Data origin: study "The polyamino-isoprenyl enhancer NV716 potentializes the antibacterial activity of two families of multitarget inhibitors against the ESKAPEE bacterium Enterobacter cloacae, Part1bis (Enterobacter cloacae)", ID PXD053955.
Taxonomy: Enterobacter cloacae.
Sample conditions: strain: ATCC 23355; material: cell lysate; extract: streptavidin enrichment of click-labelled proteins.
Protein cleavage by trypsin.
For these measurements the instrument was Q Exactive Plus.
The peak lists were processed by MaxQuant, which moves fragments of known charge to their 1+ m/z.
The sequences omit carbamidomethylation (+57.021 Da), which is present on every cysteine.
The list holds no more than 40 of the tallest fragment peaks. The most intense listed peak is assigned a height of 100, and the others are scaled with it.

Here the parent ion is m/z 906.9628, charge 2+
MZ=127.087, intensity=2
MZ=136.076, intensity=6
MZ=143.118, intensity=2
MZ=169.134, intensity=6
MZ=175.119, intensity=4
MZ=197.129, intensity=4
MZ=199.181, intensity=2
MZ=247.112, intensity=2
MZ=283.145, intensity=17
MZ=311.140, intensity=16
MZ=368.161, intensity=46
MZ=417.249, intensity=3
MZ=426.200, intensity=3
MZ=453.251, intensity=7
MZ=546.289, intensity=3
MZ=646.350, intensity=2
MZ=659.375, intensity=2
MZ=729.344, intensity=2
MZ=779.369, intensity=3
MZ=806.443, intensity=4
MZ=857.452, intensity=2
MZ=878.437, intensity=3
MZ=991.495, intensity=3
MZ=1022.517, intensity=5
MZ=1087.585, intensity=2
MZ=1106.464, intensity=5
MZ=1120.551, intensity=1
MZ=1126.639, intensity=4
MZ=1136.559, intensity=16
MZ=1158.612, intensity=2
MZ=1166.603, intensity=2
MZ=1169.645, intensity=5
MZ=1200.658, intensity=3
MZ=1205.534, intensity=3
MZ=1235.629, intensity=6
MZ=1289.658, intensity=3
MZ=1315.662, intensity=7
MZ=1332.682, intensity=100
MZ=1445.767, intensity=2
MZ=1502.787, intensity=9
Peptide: FYGLPVNDTFIELER
Confidence: 99%
Chemical formula: C85H125N19O25 | Precursor error: +0.9 ppm | Share of listed intensity explained: 81% | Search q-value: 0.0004 | Protein: Dihydroorotase (pyrC, A0ABD0BKY9) | Position in protein: 303-317 | Observed mass: 1811.911 Da | Order taken from the database: F1-Y2, D8-T9, L13-E14
Identified fragments: 175.119 [y1 +R], 417.249 [y3 +LE], 546.289 [y4 +E], 659.375 [y5 +I], 806.443 [y6 +F], 1022.517 [y8 +DT], 1136.559 [y9 +N], 1235.629 [y10 +V], 1332.682 [y11 +P], 1445.767 [y12 +L], 1502.787 [y13 +G], 311.140 [b2 +FY], 368.161 [b3 +G], 1315.662 [y11-NH3], 283.145 [a2], 169.134 [internal PV-CO], 197.129 [internal PV], 426.200 [internal PVND], 136.076 [imm(Y)]